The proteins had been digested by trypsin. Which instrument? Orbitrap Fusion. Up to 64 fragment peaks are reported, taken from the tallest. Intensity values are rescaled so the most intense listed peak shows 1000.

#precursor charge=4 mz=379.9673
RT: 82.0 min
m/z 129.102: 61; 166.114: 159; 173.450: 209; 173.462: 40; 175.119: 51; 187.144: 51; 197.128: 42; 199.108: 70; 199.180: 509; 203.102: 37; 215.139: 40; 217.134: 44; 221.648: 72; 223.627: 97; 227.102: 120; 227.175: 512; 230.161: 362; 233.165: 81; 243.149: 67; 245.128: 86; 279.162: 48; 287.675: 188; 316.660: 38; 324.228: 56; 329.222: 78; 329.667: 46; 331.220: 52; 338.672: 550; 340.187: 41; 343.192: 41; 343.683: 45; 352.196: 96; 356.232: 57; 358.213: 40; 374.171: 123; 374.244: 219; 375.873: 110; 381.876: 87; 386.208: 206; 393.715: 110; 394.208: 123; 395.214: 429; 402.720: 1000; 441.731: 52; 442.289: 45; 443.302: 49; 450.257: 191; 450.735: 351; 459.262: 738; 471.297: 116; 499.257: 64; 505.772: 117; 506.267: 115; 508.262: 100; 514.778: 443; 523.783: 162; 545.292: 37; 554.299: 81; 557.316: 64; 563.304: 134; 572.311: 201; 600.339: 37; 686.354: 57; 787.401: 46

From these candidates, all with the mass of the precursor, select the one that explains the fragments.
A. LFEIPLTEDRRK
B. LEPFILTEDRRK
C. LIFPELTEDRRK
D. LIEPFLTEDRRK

The peptide is LIFPELTEDRRK (C).

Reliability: very high, 99%
Peak assignments: {"y1-H2O": 129.102, "internal LT-CO": 187.144, "internal LT-H2O": 197.128, "internal PE-CO": 199.108, "a2": 199.180, "internal LT": 215.139, "internal FP-CO": 217.134, "y3-NH3^2+": 221.648, "internal PE": 227.102, "b2": 227.175, "y3^2+": 230.161, "internal FP": 245.128, "y4-NH3^2+": 279.162, "y4^2+": 287.675, "internal PEL": 340.187, "y5-H2O^2+": 343.192, "y5-NH3^2+": 343.683, "y5^2+": 352.196, "b3-H2O": 356.232, "internal IFP": 358.213, "internal FPE": 374.171, "b3": 374.244, "y9^3+": 381.876, "y6-H2O^2+": 393.715, "y6-NH3^2+": 394.208, "y6^2+": 402.720, "y3-NH3": 442.289, "a4": 443.302, "y7-H2O^2+": 450.257, "y7^2+": 459.262, "b4": 471.297, "y8-H2O^2+": 514.778, "y8^2+": 523.783, "y4-NH3": 557.316, "y9-H2O^2+": 563.304, "y9^2+": 572.311, "b5": 600.339, "y5-NH3": 686.354, "y6-NH3": 787.401}